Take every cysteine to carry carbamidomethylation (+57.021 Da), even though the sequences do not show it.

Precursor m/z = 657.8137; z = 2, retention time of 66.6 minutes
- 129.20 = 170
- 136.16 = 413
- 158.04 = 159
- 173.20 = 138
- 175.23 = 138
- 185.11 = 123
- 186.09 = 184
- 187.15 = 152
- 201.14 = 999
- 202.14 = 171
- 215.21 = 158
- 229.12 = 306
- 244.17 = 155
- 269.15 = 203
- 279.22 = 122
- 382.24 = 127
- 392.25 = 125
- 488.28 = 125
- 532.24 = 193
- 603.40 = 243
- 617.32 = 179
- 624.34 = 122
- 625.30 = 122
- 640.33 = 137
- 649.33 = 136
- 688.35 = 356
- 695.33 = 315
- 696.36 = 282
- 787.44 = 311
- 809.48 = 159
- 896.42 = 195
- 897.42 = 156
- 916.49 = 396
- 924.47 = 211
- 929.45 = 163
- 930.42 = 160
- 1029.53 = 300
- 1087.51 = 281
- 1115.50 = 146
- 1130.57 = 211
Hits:
  DIYDIAEQYGK: 0.90
Modified residues: none
Chemical formula: C59H87N13O21
Monoisotopic mass: 1313.6139 Da
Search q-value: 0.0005
Neutral mass: 1313.613 Da
Order not shown by the fragments: D1-I2, D4-I5, E7-K11
Peak assignments:
- y1-H2O, 129.20
- imm(Y), 136.16
- y2-H2O, 186.09
- a2, 201.14
- b2, 229.12
- b3, 392.25
- y5, 624.34
- y6, 695.33

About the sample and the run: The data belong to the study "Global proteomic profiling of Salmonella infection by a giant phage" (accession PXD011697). Sample details: organism: Salmonella enterica serovar Typhimurium; material: cells; medium: M9CA medium with glucose. The protease here was trypsin. Spectra from Orbitrap Fusion Lumos. Fragment m/z values are accurate only to about 0.5.